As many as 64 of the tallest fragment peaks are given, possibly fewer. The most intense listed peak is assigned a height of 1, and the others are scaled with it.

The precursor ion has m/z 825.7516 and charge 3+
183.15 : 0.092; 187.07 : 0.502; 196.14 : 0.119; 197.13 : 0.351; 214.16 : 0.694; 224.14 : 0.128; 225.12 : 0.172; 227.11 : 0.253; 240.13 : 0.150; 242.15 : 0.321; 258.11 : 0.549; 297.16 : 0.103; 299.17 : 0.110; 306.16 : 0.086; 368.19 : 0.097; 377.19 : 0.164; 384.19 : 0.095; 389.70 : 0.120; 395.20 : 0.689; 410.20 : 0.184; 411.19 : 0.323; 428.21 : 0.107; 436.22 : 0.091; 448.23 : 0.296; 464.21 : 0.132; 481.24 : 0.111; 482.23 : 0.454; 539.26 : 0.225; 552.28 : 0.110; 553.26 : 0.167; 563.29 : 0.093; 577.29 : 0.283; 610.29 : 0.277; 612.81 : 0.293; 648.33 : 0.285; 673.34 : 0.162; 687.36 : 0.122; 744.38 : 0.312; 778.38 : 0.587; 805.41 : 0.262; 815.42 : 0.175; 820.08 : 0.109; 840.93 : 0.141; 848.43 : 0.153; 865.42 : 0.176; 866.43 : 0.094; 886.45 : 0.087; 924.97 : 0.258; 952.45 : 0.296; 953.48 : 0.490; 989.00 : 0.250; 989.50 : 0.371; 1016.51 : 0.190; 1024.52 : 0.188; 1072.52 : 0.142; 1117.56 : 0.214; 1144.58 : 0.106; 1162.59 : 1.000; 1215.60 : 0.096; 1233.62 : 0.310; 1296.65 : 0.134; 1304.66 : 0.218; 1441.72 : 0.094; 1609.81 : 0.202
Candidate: QLGEAAGPAAPAHAAPISSPAAGSPAAH (99%)
Mods: none | Molecular formula: C107H167N33O35 | Theoretical neutral mass: 2474.2302 Da | From protein: DUF5130 domain-containing protein (FRAAL1854, Q0RPM6) | Location: 116-143 | Organism: Frankia alni | Order not fixed by the main ion series: Q1-L2, P8-A9, P11-A12, P16-I17, P20-A21, G23-S24, P25-A26, A27-H28
Peak annotations: 187.07 int GE; 214.16 a2; 224.14 b2-H2O; 225.12 b2-NH3; 227.11 y2; 240.13 int PAA; 242.15 b2; 258.11 int GEA; 297.16 int AAGP; 299.17 b3; 306.16 int PAH; 377.19 y4-H2O; 384.19 int PAAGS; 389.70 y9 2+; 395.20 y4; 410.20 b4-H2O; 411.19 b4-NH3; 428.21 b4; 448.23 int PAHAA; 481.24 b5-H2O; 539.26 y6; 552.28 b6-H2O; 553.26 b6-NH3; 577.29 b13-H2O 2+; 610.29 y7; 612.81 b14-H2O 2+; 648.33 b15-H2O 2+; 778.38 y9; 805.41 y18 2+; 820.08 p-NH3 3+; 840.93 y19 2+; 848.43 b10-H2O; 865.42 y10; 866.43 b10; 924.97 y21 2+; 952.45 y11; 953.48 y22 2+; 989.00 y23 2+; 989.50 y23 2+ 13C; 1016.51 b12-H2O; 1024.52 y24 2+; 1117.56 y26 2+; 1144.58 y13-H2O; 1162.59 y13; 1215.60 y14-H2O; 1233.62 y14; 1296.65 b15-NH3; 1304.66 y15; 1441.72 y16; 1609.81 y18

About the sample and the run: The sample comes from Frankia alni ACN14a. Conditions of this sample: strain: ACN14a. Protease for the digest: trypsin. Run on Q Exactive.